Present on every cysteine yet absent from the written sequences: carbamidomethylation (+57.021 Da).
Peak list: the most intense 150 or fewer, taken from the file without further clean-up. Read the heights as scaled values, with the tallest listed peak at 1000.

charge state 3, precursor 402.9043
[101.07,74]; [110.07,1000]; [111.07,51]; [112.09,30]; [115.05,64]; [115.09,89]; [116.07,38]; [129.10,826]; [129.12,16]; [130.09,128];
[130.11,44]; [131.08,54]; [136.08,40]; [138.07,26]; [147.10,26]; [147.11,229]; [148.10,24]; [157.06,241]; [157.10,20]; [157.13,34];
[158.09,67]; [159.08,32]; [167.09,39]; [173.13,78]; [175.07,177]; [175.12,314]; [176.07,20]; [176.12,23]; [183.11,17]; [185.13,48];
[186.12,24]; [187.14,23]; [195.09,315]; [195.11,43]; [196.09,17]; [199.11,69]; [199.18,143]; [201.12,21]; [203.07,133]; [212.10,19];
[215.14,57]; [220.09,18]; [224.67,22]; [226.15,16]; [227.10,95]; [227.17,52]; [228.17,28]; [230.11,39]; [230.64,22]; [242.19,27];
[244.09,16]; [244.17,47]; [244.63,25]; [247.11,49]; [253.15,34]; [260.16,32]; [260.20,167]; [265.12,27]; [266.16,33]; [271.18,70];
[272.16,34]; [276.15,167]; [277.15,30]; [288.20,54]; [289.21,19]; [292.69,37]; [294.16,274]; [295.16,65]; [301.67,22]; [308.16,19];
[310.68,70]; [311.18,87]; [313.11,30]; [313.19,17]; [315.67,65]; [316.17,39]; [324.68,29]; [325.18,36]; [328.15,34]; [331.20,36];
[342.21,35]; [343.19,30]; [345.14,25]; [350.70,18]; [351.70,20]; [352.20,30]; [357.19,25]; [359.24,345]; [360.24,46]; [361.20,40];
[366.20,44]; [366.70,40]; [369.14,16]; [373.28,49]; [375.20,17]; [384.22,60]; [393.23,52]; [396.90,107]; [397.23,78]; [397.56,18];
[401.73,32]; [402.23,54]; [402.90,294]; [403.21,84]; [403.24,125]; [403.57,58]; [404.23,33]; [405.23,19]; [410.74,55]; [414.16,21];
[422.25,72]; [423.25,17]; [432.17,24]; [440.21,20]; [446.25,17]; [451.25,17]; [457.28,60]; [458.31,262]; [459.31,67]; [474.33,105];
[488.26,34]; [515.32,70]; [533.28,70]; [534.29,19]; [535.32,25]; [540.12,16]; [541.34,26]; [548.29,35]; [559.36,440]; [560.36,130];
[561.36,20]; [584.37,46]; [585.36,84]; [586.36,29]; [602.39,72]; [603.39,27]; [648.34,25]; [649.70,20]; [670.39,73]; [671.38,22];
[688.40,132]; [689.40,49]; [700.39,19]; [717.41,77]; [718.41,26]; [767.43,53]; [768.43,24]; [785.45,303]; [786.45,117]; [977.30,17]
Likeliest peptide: HGVKPETVALR [high, 99%]
PTMs: none
Molecular formula: C53H91N17O15
Theoretical neutral mass: 1205.6881 Da
Precursor mass error: +2.5 ppm
Matched intensity: 65%
Backbone bonds with an ion: 10 of 10
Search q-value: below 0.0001
Precursor neutral mass: 1205.691 Da
Stretches of unproven order: none
What each peak is:
110.07: imm(H)
129.10: internal-GV-CO
559.36: y5
359.24: y3
195.09: b2
175.12: y1
785.45: y7
402.90: prec 3+
294.16: b3
458.31: y4
276.15: b3-H2O
688.40: y6
560.36: y5 isotope
403.24: prec 3+ isotope
786.45: y7 isotope
396.90: prec-H2O 3+
227.10: internal-PE
173.13: internal-TV-CO
397.23: prec-H2O 3+ isotope
670.39: y6-H2O
422.25: b4
271.18: y2-NH3
199.11: internal-PE-CO
459.31: y4 isotope
158.09: y1-NH3
295.16: b3 isotope
315.67: b6-H2O 2+
384.22: y7-H2O 2+
457.28: y8 2+
403.57: prec 3+ 2nd isotope
288.20: y2
767.43: y7-H2O
393.23: y7 2+
111.07: imm(H) isotope
689.40: y6 isotope
185.13: internal-AL
360.24: y3 isotope
366.20: b7-H2O 2+
130.11: internal-GV-CO isotope
366.70: b7-H2O 2+ isotope
167.09: a2
316.17: b6-H2O 2+ isotope
342.21: y3-NH3
272.16: internal-TVA
157.13: internal-AL-CO
328.15: internal-PET
266.16: a3
260.16: b5 2+
277.15: b3-H2O isotope
112.09: imm(R-NH3)
324.68: b6 2+
228.17: internal-VK
541.34: y5-H2O
535.32: y10 2+
648.34: b6
768.43: y7-H2O isotope
176.12: y1 isotope
201.12: internal-TV
157.10: internal-GV
561.36: y5 2nd isotope
289.21: y2 isotope
397.56: prec-H2O 3+ 2nd isotope
451.25: b9-H2O 2+
183.11: internal-TV-H2O
196.09: b2 isotope
423.25: b4 isotope
375.20: b7 2+
226.15: internal-KP

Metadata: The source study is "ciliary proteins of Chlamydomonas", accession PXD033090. The sample was sourced from Chlamydomonas reinhardtii. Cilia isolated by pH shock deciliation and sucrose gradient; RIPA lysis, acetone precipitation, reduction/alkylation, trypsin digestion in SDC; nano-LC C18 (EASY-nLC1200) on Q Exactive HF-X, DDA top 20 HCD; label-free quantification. Sample details: strain: 21gr (CC-1690, mt+); genotype: wild type; material: cilia. The protease here was trypsin. Fragmentation used: HCD.